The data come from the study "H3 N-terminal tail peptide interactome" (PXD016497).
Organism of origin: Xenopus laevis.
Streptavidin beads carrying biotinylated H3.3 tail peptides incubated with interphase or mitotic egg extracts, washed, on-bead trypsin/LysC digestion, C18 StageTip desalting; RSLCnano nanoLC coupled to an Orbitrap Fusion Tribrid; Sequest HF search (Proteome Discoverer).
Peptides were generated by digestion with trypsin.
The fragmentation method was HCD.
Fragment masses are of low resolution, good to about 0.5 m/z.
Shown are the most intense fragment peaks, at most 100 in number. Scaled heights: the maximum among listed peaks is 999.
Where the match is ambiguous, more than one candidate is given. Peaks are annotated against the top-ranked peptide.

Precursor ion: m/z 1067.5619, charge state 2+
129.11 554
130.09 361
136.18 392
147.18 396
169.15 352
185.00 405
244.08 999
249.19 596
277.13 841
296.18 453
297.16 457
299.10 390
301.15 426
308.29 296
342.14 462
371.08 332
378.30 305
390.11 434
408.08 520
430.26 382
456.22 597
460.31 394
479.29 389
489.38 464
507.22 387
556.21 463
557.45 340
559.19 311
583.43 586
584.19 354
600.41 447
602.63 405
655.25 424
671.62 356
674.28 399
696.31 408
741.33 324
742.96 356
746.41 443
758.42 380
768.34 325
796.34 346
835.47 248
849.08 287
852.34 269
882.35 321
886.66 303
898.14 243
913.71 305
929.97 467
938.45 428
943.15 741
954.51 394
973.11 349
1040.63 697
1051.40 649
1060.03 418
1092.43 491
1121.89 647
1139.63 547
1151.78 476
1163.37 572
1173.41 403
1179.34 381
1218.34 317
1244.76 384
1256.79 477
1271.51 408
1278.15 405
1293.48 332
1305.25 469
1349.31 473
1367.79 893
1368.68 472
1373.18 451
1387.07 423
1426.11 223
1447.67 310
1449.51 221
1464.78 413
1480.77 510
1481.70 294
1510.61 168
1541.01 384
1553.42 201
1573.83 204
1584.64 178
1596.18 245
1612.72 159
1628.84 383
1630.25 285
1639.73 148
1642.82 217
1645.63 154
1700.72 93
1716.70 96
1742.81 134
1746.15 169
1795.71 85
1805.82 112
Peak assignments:
y1-H2O: 129.11
y1: 147.18
y2: 244.08
a2: 249.19
b2: 277.13
b3-H2O: 390.11
b3: 408.08
b4: 507.22
y5: 583.43
y6: 696.31
y7: 882.35
y10: 1139.63
y12: 1367.79
y12 M+1: 1368.68
y13: 1480.77
y13 M+1: 1481.70
Best hit: EFMVFLNNSVAWLKPNPK (confidence 0.99)
Mods: none | Elemental formula: C101H152N24O25S | Mass error: +0.5 ppm | Bonds covered: 11 of 17 | Measured neutral mass: 2133.109 Da | Residues the ladder does not order: E1-F2, S9-A11, K14-N16